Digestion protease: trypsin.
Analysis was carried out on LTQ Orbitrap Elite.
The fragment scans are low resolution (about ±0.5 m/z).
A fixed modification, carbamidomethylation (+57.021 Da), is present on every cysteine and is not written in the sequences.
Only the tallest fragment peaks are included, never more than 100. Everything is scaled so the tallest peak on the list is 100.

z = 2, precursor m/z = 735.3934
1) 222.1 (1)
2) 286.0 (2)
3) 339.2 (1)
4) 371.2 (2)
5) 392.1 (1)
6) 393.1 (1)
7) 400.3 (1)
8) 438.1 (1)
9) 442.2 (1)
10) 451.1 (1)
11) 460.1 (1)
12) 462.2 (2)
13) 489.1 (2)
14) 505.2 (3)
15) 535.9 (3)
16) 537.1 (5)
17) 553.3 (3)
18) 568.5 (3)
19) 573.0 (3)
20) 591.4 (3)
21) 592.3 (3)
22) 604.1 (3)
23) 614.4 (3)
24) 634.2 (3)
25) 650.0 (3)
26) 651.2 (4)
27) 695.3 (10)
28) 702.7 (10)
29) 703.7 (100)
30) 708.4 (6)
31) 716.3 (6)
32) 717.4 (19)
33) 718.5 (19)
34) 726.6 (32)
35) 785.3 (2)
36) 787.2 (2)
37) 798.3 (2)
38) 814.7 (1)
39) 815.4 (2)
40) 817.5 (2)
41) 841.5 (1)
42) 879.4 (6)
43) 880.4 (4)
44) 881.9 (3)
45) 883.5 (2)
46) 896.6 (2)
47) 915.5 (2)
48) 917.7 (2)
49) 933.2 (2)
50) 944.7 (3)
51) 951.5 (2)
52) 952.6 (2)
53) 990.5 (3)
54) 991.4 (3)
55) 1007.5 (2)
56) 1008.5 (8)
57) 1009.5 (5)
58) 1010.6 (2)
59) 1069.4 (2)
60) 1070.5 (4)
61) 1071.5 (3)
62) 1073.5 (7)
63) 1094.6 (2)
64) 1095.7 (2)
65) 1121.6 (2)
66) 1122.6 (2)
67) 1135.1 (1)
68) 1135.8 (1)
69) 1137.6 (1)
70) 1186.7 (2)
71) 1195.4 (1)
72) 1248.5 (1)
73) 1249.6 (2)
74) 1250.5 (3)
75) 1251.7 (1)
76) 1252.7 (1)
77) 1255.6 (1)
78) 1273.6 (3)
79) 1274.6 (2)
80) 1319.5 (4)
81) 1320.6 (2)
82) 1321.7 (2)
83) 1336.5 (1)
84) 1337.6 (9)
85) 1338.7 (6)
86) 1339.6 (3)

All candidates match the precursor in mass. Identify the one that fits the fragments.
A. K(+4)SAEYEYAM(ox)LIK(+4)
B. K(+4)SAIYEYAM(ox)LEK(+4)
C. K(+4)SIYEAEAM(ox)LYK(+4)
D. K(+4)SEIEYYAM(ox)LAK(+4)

D, that is, K(+4)SEIEYYAM(ox)LAK(+4).

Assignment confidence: confident, 99%
Identified fragments:
y5	553.3
b5	591.4
y6	716.3
p-H2O^2+	726.6
y7	879.4
y7 iso1	880.4
y8-H2O	990.5
y8-NH3	991.4
y8	1008.5
y8 iso1	1009.5
y9	1121.6
y9 iso1	1122.6
y10	1250.5
y11	1337.6
y11 iso1	1338.7